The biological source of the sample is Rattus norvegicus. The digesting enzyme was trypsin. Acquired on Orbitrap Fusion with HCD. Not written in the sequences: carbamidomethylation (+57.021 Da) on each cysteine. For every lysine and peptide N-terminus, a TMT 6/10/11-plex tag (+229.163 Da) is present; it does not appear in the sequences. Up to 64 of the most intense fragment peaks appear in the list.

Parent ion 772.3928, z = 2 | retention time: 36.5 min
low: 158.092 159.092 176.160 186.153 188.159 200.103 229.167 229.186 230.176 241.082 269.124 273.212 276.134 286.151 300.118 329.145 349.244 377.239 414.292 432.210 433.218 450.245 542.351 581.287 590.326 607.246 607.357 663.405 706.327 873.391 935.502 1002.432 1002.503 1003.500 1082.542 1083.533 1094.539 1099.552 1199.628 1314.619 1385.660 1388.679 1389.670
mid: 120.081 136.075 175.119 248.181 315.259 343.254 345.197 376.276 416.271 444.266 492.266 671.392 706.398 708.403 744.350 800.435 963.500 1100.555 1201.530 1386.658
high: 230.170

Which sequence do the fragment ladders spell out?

A neutral mass of 1542.771 Da follows from the precursor at m/z 772.3928 with charge 2+.

y ladder, read from the C-terminal end, beginning with water plus a proton (19.018):
y1 175.119: +156.101 = R
y3 450.245: +275.126 = a gap consistent with F + Q
y4 581.287: +131.042 = M
y5 744.350: +163.063 = Y
y6 873.391: +129.041 = E
y7 1002.432: +129.041 = E
y9 1201.530: +199.098 = a gap consistent with A + Q
Last y -> MH+ (whole peptide): 342.25 = L/I with the terminal +229.16

Take a proton (1.007) as the start and read the b series from the N-terminus:
b1 343.254: +342.247 = L/I with the terminal +229.16
b2 414.292: +71.038 = A
b3 542.351: +128.059 = Q
b4 671.392: +129.041 = E
b5 800.435: +129.043 = E
b6 963.500: +163.065 = Y
b7 1094.539: +131.039 = M
What is left from the last b ion to MH+ less water: 431.23 = an unassigned stretch

Putting the steps together: LAQEEYM{275.126}R. This is not a full sequence. Any L could be I.

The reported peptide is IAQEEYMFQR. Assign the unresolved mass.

- FQ: calculated 275.127, observed 275.126
Peptide mass: 1542.770 Da (calculated).

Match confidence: 99%
Peaks accounted for: 175.119 y1 | 450.245 y3 | 581.287 y4 | 744.350 y5 | 873.391 y6 | 1002.432 y7 | 1201.530 y9 | 343.254 b1 | 414.292 b2 | 542.351 b3 | 671.392 b4 | 800.435 b5 | 963.500 b6 | 1094.539 b7 | 158.092 y1-NH3 | 286.151 y2-NH3 | 433.218 y3-NH3 | 315.259 a1 | 935.502 a6 | 329.145 int. AQE | 120.081 imm. F | 136.075 imm. Y | 230.170 tag ion